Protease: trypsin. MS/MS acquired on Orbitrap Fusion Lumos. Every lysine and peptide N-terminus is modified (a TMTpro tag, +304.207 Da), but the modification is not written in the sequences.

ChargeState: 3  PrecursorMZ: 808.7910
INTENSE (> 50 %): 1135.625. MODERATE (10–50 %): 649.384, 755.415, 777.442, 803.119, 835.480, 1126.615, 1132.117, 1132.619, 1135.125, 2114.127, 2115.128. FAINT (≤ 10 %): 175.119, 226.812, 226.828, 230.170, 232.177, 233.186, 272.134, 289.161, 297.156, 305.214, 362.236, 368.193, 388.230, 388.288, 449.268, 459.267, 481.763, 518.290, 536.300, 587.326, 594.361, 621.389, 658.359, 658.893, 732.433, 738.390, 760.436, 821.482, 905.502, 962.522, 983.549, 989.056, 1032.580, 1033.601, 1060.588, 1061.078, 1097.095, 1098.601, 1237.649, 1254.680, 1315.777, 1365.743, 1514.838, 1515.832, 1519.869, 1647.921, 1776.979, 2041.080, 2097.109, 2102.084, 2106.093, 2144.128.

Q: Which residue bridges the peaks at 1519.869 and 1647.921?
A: Peak-to-peak difference 128.052; matches glutamine (Q), residue mass 128.059.

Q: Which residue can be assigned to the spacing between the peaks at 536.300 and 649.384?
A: The match is leucine or isoleucine (L/I): gap 113.084, residue mass 113.084.

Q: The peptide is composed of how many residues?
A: 17 residues in total.

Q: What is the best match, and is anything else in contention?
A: GSSLQQGFQKPAQAVNR (confident, 99%)

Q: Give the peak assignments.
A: 175.119 y1 +R | 289.161 y2 +N | 388.230 y3 +V | 459.267 y4 +A | 587.326 y5 +Q | 658.359 y6 +A | 755.415 y7 +P | 594.361 y8 2+ +K | 1315.777 y9 +Q | 1519.869 y11 +GF | 760.436 y11 2+ | 1647.921 y12 +Q | 362.236 b1 +G | 449.268 b2 +S | 536.300 b3 +S | 649.384 b4 +L | 777.442 b5 +Q | 905.502 b6 +Q | 962.522 b7 +G | 1237.649 b9 +FQ | 835.480 b10 2+ +K | 983.549 b13 2+ +PAQ | 272.134 y2-NH3 | 738.390 y7-NH3 | 518.290 b3-H2O | 621.389 a4 | 803.119 precursor-NH3 3+ | 297.156 internal-PAQ | 368.193 internal-PAQA | 305.214 whole tag

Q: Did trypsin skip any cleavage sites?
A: There are none.